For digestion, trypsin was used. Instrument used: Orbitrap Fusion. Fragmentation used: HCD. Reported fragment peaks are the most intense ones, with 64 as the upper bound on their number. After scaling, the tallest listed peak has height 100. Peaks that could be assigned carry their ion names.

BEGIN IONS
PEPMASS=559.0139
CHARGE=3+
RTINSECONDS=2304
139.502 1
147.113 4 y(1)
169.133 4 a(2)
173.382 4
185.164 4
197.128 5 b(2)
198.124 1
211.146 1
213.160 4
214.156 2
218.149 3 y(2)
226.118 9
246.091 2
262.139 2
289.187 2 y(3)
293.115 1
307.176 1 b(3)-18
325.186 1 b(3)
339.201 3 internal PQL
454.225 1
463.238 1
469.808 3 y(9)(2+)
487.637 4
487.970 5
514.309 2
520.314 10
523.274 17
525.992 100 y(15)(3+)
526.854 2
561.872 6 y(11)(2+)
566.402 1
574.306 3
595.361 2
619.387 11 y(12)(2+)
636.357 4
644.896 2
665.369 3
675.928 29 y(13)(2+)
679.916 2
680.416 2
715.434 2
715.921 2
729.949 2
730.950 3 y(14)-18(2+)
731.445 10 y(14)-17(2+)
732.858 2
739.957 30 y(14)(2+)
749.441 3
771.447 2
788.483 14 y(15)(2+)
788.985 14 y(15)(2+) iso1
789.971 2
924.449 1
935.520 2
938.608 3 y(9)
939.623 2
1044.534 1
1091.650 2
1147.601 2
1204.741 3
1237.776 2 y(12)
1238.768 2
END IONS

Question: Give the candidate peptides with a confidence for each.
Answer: VPQLDAIALRPLVAAK
Confidence: 99%
Not ruled out: n/a